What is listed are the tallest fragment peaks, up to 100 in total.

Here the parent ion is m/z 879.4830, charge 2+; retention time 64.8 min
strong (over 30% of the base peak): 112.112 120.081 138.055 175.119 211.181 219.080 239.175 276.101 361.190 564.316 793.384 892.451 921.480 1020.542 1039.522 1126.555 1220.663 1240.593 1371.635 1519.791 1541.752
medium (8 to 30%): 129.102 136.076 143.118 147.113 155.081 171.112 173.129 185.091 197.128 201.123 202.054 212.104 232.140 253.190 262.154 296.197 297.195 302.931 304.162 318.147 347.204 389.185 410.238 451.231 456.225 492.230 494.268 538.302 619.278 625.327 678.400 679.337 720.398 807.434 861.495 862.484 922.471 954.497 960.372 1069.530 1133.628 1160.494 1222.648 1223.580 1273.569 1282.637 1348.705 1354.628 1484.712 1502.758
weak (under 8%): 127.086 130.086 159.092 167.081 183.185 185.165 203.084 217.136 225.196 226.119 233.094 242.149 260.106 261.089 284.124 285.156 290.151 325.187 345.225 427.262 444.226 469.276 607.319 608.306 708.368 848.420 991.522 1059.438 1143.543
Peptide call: (+26.02)-VIGNQSLVNELAFTAR (very likely)
Theoretical neutral mass: 1756.9472 Da; Precursor mass error: +2.4 ppm; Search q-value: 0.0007; Source protein: Delta(3,5)-Delta(2,4)-dienoyl-CoA isomerase, mitochondrial (ECH1, Q13011); Location: 215-230; Observed mass: 1756.951 Da; Stretches of unproven order: V1-I2, L11-A12, T14-A15
Annotation:
- 120.081: imm F
- 175.119: y1
- 211.181: a2
- 239.175: b2
- 285.156: IGN internal
- 296.197: b3
- 347.204: y3
- 410.238: b4
- 494.268: y4
- 538.302: b5
- 607.319: b6-H2O
- 608.306: b6-NH3
- 625.327: b6
- 678.400: y6
- 720.398: b7-H2O
- 807.434: y7
- 921.480: y8
- 1020.542: y9
- 1133.628: y10
- 1220.663: y11
- 1348.705: y12
- 1502.758: y14-NH3
- 1519.791: y14

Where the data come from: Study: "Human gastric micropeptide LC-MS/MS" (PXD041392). The analysed material came from Homo sapiens. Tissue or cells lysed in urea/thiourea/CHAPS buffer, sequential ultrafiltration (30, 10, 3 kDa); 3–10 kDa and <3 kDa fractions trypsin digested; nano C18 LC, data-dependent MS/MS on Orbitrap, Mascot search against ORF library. Recorded for this sample: extract: 3-10 kDa ultrafiltration fraction. Protease used: trypsin. Data were collected with HCD fragmentation on Orbitrap Fusion Lumos.